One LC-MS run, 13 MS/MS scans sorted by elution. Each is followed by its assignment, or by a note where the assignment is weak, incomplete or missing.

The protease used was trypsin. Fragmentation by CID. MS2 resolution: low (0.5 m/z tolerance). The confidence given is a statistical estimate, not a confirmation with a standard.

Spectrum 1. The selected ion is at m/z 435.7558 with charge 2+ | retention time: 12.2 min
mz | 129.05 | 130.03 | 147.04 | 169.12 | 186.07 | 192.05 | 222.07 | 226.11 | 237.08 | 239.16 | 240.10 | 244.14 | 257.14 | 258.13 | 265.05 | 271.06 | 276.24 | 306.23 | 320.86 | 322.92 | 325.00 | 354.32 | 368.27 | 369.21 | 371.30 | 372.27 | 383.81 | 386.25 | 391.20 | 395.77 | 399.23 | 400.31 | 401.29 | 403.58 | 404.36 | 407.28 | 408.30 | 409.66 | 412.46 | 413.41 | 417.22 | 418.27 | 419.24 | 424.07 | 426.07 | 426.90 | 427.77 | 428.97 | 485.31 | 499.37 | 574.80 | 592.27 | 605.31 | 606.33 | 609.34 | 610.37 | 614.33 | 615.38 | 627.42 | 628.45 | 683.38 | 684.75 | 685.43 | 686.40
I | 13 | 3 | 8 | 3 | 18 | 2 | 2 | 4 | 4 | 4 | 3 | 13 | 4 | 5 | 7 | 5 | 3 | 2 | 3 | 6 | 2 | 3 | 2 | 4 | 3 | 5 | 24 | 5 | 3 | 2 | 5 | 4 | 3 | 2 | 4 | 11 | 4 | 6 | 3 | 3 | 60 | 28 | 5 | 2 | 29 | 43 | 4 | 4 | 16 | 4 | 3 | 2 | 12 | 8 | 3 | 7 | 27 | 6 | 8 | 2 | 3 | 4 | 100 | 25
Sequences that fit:
1. GKAELQPK: confident, 99%
Theoretical neutral mass: 869.4971 Da | Mass error: -0.0 ppm | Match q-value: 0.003 | Order not fixed by the main ion series: none
Peak assignments: y6 = 685.43; parent-H2O++ = 426.90; y5 = 614.33; y6 M+1 = 686.40; b2 = 186.07; y4 = 485.31; y2 = 244.14; y1-H2O = 129.05; y7++ = 407.28; b6 = 627.42; y1 = 147.04; b6-NH3 = 610.37; y5 M+1 = 615.38; b4 = 386.25; y3 = 372.27; b5 = 499.37; b3-H2O = 239.16; y2-H2O = 226.11; b3 = 257.14; b4-NH3 = 369.21; b6-H2O = 609.34; b2-NH3 = 169.12; b4-H2O = 368.27; b6 M+1 = 628.45

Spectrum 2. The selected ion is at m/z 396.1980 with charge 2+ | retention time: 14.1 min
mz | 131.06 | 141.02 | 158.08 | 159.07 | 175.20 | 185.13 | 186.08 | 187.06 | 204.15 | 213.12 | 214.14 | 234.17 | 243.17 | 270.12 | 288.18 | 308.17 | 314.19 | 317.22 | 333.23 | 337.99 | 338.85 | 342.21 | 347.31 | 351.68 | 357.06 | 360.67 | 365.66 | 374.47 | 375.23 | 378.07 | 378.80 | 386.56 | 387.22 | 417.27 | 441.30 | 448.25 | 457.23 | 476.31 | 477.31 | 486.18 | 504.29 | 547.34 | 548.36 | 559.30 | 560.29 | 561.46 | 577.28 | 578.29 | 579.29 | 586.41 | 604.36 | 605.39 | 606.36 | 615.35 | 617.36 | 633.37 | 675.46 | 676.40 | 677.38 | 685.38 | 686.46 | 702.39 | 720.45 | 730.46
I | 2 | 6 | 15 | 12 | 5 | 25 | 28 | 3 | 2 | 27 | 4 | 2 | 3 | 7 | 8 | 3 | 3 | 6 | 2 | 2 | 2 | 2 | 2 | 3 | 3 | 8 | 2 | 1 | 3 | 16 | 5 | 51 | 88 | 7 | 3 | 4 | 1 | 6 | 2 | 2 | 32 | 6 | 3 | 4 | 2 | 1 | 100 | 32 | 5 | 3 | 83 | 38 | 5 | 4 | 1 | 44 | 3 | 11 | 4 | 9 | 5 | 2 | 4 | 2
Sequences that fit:
1. ASESEIR: fairly confident, 85%
Theoretical neutral mass: 790.3821 Da | Mass error: -0.8 ppm | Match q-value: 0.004 | Order not fixed by the main ion series: E5-I6
Peak assignments: parent-H2O++ = 387.22; y5 = 633.37; y4 = 504.29; y1-NH3 = 158.08; b2 = 159.07; b3 or y2 = 288.18; y6++ = 360.67; y3 = 417.27; b3-H2O = 270.12; b2-H2O = 141.02; y5++ = 317.22; y1 = 175.20; y6 = 720.45; y5-H2O = 615.35; b4 = 375.23; a2 = 131.06; y6-H2O = 702.39

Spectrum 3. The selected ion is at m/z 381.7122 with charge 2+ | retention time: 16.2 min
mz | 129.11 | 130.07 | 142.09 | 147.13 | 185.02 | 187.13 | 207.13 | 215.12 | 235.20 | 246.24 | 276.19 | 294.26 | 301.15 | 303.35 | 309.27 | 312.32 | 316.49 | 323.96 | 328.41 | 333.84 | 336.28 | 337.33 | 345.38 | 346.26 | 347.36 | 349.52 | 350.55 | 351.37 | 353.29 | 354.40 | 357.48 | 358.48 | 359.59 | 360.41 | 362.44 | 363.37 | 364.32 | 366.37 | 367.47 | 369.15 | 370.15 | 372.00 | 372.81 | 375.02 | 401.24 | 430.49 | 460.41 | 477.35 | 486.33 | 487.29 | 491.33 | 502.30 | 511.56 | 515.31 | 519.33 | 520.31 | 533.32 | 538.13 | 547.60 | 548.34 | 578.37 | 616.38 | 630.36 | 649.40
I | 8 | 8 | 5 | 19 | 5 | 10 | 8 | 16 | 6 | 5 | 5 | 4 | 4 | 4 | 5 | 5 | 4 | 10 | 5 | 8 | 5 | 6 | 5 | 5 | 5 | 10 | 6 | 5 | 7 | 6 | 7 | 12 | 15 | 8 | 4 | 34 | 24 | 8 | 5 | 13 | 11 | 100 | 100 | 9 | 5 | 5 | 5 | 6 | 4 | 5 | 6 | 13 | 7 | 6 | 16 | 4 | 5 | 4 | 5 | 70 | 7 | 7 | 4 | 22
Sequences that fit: unidentified

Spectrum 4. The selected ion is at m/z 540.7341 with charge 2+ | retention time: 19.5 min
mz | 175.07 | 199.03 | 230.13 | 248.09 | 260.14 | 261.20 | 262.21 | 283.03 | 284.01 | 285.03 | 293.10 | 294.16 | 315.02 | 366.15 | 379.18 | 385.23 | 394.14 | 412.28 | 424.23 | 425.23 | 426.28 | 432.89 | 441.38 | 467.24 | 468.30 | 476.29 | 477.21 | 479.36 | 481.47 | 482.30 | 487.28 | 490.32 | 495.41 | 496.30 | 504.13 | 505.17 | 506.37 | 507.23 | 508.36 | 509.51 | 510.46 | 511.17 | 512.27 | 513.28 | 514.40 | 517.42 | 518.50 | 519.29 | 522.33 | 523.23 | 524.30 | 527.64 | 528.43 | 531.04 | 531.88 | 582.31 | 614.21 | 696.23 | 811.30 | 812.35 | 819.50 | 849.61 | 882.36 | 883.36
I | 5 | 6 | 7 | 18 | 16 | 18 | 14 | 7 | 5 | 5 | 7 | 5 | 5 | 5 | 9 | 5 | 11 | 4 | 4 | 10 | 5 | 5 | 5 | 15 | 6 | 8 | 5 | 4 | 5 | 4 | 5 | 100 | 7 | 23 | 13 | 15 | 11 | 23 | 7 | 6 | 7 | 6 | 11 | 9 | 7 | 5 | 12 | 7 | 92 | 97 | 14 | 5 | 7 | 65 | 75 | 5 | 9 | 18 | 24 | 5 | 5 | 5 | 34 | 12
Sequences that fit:
1. TPADNDYER: fairly confident, 95%
Theoretical neutral mass: 1079.4520 Da | Mass error: +1.6 ppm | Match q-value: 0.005 | Order not fixed by the main ion series: Y7-E8
Peak assignments: y8++ = 490.32; parent-H2O++ = 531.88; y7 = 882.36; y6 = 811.30; y5 = 696.23; y3 = 467.24; y7 M+1 = 883.36; b6 = 614.21; y3 M+1 = 468.30; b2 = 199.03; b4 = 385.23; y6 M+1 = 812.35; y4 = 582.31; y1 = 175.07

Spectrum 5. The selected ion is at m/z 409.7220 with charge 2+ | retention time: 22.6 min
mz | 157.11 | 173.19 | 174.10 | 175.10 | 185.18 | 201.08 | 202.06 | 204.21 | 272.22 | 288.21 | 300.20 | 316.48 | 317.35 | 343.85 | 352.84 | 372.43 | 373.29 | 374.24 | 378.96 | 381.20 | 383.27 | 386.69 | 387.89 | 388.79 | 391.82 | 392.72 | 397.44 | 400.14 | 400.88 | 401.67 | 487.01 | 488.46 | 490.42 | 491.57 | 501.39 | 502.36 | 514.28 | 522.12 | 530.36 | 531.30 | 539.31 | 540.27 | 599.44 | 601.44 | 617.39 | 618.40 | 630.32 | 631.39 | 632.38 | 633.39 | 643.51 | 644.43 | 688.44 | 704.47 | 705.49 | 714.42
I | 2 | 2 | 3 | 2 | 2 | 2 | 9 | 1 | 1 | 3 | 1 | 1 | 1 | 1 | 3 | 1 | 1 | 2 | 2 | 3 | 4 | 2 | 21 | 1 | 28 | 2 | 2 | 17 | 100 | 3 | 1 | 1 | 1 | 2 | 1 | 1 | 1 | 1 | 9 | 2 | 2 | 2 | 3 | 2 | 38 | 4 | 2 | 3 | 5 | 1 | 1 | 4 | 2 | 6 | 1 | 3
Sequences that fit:
1. NSSELLR: fairly confident, 95%
Theoretical neutral mass: 817.4294 Da | Mass error: +0.1 ppm | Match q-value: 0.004 | Order not fixed by the main ion series: E4-L5
Peak assignments: parent-H2O++ = 400.88; y5 = 617.39; b4-H2O = 400.14; y4 = 530.36; b2 = 202.06; y6 = 704.47; y5 M+1 = 618.40; b6 = 644.43; y3-H2O = 383.27; a2 = 174.10; y2 = 288.21; y5-H2O = 599.44; y6++ = 352.84; y1 = 175.10; y1-H2O = 157.11; y6 M+1 = 705.49

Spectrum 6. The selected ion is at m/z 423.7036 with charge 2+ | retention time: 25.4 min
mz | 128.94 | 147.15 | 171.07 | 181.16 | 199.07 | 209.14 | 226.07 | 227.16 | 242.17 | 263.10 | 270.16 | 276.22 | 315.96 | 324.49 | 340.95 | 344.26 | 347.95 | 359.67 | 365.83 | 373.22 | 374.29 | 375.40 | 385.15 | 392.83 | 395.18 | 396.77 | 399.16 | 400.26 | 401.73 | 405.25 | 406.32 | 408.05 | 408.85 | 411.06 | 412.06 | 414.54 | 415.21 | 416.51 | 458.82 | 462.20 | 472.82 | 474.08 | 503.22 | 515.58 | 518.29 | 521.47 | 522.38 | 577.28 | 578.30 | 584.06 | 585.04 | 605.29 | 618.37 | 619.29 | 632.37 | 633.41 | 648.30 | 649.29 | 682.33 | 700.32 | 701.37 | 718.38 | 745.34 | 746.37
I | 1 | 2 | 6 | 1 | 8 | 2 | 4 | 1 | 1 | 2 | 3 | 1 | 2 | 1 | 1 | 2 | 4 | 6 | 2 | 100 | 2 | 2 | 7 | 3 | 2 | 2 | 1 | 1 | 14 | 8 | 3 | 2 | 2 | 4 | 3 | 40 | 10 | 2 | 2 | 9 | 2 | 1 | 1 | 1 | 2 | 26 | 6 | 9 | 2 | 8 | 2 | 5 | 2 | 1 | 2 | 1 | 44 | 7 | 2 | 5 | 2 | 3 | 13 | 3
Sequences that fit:
1. TPADWEK: fairly confident, 95%
Theoretical neutral mass: 845.3919 Da | Mass error: +0.8 ppm | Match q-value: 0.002 | Order not fixed by the main ion series: W5-E6
Peak assignments: y6++ = 373.22; y5 = 648.30; parent-H2O++ = 414.54; y6 = 745.34; y4 = 577.28; y3 = 462.20; b2 = 199.07; y5 M+1 = 649.29; b4 = 385.15; a2 = 171.07; b6 = 700.32; y6 M+1 = 746.37; b3 = 270.16; b6-H2O = 682.33; y1 = 147.15; y4 M+1 = 578.30; b6 M+1 = 701.37

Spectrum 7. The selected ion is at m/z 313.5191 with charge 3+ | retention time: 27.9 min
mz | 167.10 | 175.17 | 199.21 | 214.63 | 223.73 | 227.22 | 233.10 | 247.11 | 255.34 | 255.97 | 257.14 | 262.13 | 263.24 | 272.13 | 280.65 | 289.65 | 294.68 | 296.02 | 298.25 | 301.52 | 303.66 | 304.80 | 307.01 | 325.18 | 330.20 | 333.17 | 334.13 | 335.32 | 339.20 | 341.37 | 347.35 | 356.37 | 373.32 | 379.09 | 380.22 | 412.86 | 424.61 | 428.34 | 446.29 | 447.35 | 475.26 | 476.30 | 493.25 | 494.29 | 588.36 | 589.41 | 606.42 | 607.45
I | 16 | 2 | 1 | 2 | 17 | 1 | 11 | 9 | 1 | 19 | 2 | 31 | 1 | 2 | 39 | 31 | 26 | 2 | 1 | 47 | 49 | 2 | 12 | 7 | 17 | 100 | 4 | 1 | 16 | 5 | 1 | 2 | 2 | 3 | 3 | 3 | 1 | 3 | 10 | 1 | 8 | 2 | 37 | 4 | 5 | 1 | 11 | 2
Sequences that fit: none found

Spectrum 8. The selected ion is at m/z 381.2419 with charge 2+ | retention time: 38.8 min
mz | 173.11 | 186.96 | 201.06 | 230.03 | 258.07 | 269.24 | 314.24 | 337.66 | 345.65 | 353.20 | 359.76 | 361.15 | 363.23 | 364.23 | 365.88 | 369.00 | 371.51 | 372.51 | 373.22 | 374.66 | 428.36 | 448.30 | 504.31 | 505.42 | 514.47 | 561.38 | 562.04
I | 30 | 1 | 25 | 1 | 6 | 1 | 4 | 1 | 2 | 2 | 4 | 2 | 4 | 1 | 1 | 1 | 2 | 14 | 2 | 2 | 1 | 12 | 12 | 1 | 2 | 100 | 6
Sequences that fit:
1. SLLSTLK: leaning, 70%
Peak assignments: y5 = 561.38; a2 = 173.11; b2 = 201.06; parent-H2O++ = 372.51; y4 = 448.30; b3 = 314.24

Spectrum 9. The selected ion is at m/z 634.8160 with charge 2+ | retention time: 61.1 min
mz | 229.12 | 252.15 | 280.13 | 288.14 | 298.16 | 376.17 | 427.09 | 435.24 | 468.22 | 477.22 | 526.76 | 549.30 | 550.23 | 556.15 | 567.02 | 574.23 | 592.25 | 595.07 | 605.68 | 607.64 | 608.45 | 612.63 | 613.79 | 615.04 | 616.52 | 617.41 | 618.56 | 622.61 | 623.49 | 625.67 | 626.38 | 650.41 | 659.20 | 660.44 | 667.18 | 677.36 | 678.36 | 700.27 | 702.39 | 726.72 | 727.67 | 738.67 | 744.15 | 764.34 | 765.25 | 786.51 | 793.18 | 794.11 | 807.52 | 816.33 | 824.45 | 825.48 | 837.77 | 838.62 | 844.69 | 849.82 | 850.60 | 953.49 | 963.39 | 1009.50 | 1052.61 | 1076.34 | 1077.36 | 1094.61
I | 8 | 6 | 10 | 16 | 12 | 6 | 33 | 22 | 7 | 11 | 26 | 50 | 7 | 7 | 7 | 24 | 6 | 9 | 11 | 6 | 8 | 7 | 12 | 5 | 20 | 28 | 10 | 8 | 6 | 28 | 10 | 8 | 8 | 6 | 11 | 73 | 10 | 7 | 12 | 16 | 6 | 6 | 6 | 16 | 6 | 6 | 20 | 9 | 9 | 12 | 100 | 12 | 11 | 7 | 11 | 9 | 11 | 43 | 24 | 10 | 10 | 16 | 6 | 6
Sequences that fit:
1. ESVEFQNFLR: confident, 99%
Theoretical neutral mass: 1267.6197 Da | Mass error: -1.8 ppm | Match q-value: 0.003 | Order not fixed by the main ion series: E1-S2, F8-L9
Peak assignments: y6 = 824.45; y5 = 677.36; y4 = 549.30; y7 = 953.49; b4-H2O = 427.09; parent-H2O++ = 625.67; y8++ = 526.76; b5-H2O = 574.23; b8-H2O = 963.39; y3 = 435.24; a3 or y2 = 288.14; y6 M+1 = 825.48; b3-H2O = 298.16; b7-H2O = 816.33; b6-H2O = 702.39; y7++ = 477.22; y8 = 1052.61; y5 M+1 = 678.36; y4 M+1 = 550.23; y7-H2O++ = 468.22; b5 = 592.25; b9 = 1094.61

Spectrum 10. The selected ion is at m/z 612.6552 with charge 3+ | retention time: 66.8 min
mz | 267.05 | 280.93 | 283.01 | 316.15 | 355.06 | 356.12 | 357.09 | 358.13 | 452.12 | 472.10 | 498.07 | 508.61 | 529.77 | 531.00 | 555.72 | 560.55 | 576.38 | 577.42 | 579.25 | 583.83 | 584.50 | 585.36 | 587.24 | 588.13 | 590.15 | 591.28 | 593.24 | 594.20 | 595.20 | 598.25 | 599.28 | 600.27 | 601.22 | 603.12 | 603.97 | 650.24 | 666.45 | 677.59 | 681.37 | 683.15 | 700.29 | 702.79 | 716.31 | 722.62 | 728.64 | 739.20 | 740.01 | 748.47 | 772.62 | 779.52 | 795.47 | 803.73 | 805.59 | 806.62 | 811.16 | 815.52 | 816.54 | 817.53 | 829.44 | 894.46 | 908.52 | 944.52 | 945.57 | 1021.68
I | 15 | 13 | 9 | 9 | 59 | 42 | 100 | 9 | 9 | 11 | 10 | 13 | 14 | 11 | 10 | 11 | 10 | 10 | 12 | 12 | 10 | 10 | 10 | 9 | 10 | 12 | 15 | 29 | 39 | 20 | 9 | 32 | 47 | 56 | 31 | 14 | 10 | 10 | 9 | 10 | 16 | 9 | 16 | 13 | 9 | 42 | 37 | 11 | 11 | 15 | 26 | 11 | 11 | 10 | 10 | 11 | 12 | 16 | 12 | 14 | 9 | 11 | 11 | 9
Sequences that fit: unknown

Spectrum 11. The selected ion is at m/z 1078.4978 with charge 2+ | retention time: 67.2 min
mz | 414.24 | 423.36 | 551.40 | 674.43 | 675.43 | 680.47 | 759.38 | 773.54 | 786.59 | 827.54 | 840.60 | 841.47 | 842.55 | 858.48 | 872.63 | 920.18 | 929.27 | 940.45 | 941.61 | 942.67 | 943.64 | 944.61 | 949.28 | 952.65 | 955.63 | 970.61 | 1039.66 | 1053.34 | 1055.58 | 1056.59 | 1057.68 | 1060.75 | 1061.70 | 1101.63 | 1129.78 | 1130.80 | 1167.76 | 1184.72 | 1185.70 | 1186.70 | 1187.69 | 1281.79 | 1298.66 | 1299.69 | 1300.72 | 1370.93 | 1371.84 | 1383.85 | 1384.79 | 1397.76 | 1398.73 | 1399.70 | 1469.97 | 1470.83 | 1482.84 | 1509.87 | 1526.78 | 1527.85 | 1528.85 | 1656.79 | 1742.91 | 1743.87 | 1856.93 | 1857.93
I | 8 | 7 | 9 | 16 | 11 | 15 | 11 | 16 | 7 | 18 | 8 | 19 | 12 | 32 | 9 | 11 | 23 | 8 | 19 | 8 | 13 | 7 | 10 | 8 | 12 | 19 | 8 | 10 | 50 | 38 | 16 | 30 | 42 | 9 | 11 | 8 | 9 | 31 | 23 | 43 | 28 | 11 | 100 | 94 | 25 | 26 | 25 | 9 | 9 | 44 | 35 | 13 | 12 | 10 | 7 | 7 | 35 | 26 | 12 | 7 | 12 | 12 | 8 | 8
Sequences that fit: no confident match

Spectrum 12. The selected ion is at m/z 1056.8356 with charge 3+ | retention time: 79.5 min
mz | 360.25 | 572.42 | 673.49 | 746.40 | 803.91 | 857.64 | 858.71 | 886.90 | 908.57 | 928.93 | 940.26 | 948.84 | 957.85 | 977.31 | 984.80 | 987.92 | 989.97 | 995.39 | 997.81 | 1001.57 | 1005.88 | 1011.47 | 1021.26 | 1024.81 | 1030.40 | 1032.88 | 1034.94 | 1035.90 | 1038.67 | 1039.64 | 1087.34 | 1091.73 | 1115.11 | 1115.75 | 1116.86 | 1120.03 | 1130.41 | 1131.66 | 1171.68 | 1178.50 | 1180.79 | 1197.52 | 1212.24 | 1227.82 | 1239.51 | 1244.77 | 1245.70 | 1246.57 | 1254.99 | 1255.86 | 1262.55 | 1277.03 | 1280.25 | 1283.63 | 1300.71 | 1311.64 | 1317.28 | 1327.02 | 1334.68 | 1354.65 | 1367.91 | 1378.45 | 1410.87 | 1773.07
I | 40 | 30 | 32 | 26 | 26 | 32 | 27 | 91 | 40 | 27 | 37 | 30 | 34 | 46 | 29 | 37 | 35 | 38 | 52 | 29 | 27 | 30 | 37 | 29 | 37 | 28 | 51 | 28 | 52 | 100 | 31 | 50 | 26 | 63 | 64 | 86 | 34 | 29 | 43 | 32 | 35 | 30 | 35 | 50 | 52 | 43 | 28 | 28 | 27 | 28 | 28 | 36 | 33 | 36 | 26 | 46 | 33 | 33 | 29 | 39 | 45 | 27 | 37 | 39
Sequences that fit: not identified

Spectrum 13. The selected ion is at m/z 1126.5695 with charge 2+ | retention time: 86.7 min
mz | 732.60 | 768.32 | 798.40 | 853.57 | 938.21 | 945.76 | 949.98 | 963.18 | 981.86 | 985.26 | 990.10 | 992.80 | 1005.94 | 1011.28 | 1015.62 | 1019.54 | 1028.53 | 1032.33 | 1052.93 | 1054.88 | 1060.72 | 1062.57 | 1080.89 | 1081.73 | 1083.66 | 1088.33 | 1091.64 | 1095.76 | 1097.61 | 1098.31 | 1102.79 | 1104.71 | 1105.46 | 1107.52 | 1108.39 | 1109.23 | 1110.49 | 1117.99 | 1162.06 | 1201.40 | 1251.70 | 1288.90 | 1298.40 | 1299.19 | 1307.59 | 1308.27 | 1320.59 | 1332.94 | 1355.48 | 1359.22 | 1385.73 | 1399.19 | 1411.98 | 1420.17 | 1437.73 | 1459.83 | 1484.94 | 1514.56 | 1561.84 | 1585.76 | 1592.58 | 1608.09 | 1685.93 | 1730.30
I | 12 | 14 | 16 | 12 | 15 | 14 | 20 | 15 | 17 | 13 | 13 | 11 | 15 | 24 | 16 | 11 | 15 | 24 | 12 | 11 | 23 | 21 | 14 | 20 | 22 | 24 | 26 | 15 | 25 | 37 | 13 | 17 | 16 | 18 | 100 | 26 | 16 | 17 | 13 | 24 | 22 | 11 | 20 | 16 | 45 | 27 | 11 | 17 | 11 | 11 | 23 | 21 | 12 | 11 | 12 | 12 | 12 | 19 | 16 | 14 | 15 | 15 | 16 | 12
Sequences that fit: none found